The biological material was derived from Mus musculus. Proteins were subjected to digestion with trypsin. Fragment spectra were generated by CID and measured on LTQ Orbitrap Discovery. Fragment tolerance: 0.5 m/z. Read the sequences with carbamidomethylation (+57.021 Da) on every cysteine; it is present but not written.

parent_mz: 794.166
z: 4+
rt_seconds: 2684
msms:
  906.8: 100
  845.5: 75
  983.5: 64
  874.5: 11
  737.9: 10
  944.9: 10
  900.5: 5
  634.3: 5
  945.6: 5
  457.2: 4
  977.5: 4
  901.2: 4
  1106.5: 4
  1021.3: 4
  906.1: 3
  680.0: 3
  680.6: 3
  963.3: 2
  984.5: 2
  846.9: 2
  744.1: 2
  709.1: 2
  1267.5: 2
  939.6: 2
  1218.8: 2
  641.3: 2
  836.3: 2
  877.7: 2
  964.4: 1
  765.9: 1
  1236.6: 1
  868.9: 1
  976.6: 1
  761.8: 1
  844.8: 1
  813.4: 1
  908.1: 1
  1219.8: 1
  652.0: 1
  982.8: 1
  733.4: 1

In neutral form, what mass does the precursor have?
In daltons, 3172.635, from (m/z − 1.00728) × 4.

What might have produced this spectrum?
1. ILDDPSPPQPGEEKLAALTAGGRVEWAEAR 0.99

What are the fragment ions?
1106.5: y21++; 845.5: y24+++; 874.5: y25+++; 906.8: y26+++; 944.9: y27+++; 983.5: y28+++; 457.2: b4+; 963.3: b9+; 737.9: y21+++ or b7+; 964.4: b9+ iso1

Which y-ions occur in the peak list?
y21, y24, y25, y26, y27 and y28.